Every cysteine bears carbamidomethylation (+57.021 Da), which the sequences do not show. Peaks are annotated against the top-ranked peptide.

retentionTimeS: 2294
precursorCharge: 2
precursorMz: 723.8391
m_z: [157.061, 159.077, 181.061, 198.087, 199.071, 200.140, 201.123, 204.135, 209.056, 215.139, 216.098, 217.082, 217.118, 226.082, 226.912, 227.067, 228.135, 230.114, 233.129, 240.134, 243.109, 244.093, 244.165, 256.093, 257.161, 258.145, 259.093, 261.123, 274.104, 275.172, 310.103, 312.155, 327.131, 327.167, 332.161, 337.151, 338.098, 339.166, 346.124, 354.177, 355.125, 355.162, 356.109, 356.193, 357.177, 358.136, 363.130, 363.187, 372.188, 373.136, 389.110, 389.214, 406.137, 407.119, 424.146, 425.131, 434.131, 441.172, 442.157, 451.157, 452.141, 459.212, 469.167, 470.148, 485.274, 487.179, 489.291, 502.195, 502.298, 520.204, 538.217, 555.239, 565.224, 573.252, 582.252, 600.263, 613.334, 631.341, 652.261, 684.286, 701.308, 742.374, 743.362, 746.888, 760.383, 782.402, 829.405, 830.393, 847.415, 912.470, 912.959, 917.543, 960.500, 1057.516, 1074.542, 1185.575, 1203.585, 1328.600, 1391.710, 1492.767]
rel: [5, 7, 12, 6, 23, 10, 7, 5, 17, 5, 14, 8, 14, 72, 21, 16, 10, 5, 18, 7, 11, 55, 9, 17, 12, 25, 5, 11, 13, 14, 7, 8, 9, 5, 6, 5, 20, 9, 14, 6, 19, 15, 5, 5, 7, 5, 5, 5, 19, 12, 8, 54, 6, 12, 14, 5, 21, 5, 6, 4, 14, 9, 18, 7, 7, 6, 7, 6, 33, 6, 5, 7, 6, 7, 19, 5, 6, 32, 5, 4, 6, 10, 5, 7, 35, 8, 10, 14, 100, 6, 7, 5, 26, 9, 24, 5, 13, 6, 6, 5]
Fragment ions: 275.172 is y2 +QK, 389.214 is y3 +N, 502.298 is y4 +L, 631.341 is y5 +E, 760.383 is y6 +E, 847.415 is y7 +S, 960.500 is y8 +L, 1074.542 is y9 +N, 1203.585 is y10 +E, 244.093 is b2 +EN, 373.136 is b3 +E, 487.179 is b4 +N, 600.263 is b5 +L, 257.161 is y2-H2O, 258.145 is y2-NH3, 372.188 is y3-NH3, 485.274 is y4-NH3, 613.334 is y5-H2O, 742.374 is y6-H2O, 743.362 is y6-NH3, 829.405 is y7-H2O, 830.393 is y7-NH3, 1057.516 is y9-NH3, 1185.575 is y10-H2O, 226.082 is b2-H2O, 227.067 is b2-NH3, 355.125 is b3-H2O, 356.109 is b3-NH3, 469.167 is b4-H2O, 470.148 is b4-NH3, 582.252 is b5-H2O, 216.098 is a2, 199.071 is internal-SE-H2O, 200.140 is internal-NL-CO, 201.123 is internal-LS, 217.082 is internal-SE, 228.135 is internal-NL, 243.109 is internal-NQ, 259.093 is internal-EE, 339.166 is internal-ENL-H2O, 346.124 is internal-SEE, 356.193 is internal-LNQ, 357.177 is internal-ENL, 358.136 is internal-NEN, 459.212 is internal-LSEE
Leading candidate: ENENLSEELNQK, probability 99%
Modifications: none
Formula: C58H95N17O26
Bond coverage: 9 of 11
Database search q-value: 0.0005
Observed mass: 1445.664 Da

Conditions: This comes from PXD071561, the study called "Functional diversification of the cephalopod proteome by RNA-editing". The sample was sourced from Doryteuthis pealeii. Protease used: trypsin. Recorded with HCD fragmentation (instrument: Orbitrap Exploris 480).